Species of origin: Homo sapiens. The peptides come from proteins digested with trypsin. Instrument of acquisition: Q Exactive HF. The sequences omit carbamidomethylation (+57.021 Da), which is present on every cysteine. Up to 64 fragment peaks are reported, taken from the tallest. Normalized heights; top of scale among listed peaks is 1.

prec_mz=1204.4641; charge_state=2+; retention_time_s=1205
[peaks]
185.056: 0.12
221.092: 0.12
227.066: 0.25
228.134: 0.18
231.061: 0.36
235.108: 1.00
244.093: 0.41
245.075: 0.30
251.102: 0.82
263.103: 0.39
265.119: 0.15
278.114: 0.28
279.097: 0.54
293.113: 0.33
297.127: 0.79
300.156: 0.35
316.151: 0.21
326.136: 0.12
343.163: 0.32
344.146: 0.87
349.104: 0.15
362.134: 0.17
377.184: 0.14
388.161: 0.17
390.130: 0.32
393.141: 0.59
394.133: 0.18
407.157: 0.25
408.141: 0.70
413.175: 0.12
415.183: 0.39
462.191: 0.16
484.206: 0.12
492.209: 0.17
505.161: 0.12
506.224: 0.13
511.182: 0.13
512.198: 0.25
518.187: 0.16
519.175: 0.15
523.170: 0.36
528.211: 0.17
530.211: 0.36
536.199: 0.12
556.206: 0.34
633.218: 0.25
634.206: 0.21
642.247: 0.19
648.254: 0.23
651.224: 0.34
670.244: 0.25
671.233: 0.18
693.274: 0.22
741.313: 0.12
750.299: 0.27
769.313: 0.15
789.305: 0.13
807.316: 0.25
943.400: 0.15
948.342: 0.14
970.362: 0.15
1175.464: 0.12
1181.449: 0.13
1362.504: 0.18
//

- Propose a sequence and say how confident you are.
  DDLADYGGYDGGYVQDYEDFM
ID confidence: very strong
Lower-ranked matches: none

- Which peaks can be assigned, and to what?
  y2 = 297.127; b2 = 231.061; b3 = 344.146; b4 = 415.183; b5 = 530.211; b6 = 693.274; b7 = 750.299; b8 = 807.316; b13 = 1362.504; b3-18 = 326.136; b5-18 = 512.198; b8-18 = 789.305; b12-18 = 1181.449; a3 = 316.151; internal YGG = 278.114; internal DLA = 300.156; internal VQD = 343.163; internal GGYV = 377.184; internal DYE-18 = 390.130; internal DYGG = 393.141; internal QDY = 407.157; internal DYE = 408.141; internal YVQD = 506.224; internal DYED = 523.170; internal QDYE = 536.199